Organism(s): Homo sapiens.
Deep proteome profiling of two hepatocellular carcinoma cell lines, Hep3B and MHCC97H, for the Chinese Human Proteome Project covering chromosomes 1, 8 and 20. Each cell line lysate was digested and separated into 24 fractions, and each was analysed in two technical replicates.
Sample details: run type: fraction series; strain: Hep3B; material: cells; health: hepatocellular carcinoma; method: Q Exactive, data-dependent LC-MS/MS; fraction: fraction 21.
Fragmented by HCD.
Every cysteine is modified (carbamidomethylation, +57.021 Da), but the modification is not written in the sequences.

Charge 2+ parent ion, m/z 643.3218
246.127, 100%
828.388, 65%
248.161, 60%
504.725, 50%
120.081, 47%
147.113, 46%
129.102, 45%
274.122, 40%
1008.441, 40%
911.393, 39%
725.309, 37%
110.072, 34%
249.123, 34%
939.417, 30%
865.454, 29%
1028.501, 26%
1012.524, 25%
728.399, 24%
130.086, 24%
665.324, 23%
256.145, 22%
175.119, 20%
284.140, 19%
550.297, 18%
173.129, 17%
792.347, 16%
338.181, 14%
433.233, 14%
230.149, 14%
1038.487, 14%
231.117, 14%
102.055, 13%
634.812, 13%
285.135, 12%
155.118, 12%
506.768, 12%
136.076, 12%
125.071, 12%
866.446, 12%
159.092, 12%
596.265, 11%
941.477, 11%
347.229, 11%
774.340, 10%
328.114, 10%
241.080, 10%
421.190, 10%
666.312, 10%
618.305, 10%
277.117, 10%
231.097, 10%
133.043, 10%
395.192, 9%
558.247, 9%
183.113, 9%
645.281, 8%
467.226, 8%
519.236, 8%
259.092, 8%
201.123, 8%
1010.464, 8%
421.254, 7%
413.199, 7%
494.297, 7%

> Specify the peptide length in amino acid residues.
The peptide is 10 residues long.

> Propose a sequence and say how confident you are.
CLFHSFFVTK
Probability: 0.99

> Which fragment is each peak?
110.072 (immonium H) | 120.081 (immonium F) | 129.102 (y1-H2O) | 130.086 (y1-NH3) | 133.043 (a1) | 147.113 (y1) | 173.129 (internal-VT-CO) | 183.113 (internal-VT-H2O) | 201.123 (internal-VT) | 230.149 (y2-H2O) | 246.127 (a2) | 248.161 (y2) | 274.122 (b2) | 285.135 (internal-FH) | 347.229 (y3) | 421.190 (b3) | 433.233 (y7++) | 494.297 (y4) | 506.768 (y8++) | 519.236 (internal-FHSF) | 558.247 (b4) | 634.812 (parent-NH3++) | 645.281 (b5) | 728.399 (y6) | 774.340 (b6-H2O) | 792.347 (b6) | 865.454 (y7) | 939.417 (b7) | 1012.524 (y8) | 1038.487 (b8)

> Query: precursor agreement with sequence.
Calc. m/z 643.3235, error -2.7 ppm.